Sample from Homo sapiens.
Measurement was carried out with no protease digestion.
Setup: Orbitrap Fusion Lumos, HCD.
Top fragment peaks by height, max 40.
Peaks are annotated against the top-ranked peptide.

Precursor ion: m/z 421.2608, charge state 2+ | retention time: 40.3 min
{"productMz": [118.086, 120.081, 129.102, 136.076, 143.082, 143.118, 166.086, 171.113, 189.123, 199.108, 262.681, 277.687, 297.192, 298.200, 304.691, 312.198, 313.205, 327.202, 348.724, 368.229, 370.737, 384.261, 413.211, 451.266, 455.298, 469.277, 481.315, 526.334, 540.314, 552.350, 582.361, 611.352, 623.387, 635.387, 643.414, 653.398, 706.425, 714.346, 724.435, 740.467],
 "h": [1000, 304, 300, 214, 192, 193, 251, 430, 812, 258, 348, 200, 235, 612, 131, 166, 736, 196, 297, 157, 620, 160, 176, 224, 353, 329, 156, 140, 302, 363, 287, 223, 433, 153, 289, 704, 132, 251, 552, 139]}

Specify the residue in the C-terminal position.
V, valine.

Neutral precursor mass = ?
M = (m/z − 1.00728) × 2 = 840.507 Da.

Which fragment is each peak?
y1 +V 118.086, y2 +A 189.123, y7 643.414, y8 +P 740.467, y8(2+) 370.737, b2 +TP 199.108, b5 +AKA 469.277, b6 +I 582.361, b7 +A 653.398, b7(2+) 327.202, b8 +A 724.435, b5-H2O 451.266, b7-H2O 635.387, b8-H2O 706.425, a2 171.113, int(AA) 143.082, int(PAK) 297.192, int(PAKA) 368.229, int(AKAI) 384.261, int(PAKAI) 481.315, int(PAKAIA) 552.350

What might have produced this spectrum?
TPAKAIAAV
Estimated confidence: 99%

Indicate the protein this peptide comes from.
Dystonin (DST, Q03001), residues 4447 to 4455.

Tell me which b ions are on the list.
b2, b5, b6, b7 and b8.